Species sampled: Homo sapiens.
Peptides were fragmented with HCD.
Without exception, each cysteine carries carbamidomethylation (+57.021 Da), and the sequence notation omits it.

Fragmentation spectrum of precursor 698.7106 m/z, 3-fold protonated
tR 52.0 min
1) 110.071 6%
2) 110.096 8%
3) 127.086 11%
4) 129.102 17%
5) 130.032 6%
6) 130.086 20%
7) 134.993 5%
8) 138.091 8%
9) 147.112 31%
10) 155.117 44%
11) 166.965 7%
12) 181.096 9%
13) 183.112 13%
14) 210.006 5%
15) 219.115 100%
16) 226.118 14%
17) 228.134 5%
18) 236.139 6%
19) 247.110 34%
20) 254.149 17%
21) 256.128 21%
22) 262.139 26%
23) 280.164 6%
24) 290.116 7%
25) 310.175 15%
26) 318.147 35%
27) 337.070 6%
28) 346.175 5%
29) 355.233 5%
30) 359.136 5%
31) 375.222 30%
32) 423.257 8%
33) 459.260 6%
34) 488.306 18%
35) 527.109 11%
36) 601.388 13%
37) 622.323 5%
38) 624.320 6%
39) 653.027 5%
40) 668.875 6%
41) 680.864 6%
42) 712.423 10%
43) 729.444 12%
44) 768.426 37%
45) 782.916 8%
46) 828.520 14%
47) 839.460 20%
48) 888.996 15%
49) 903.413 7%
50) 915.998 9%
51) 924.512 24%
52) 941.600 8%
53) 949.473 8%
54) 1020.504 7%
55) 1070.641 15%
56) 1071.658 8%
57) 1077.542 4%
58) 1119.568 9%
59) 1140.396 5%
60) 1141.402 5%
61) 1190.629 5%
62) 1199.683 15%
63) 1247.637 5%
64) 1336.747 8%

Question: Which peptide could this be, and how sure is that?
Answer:
* M(+15.99)VAVLNNHEELVQLLLDK, probability 99%

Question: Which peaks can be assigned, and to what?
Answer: 147.112 y1, 262.139 y2, 375.222 y3, 488.306 y4, 601.388 y5, 729.444 y6, 828.520 y7, 941.600 y8, 1070.641 y9, 1199.683 y10, 1336.747 y11, 668.875 y11++, 782.916 y13++, 839.460 y14++, 888.996 y15++, 924.512 y16++, 247.110 b2, 318.147 b3, 129.102 y1-H2O, 130.086 y1-NH3, 712.423 y6-NH3, 915.998 y16-NH3++, 183.112 b2-CH4SO, 254.149 b3-CH4SO, 219.115 a2, 228.134 internal LN, 355.233 internal QLL, 110.071 immonium H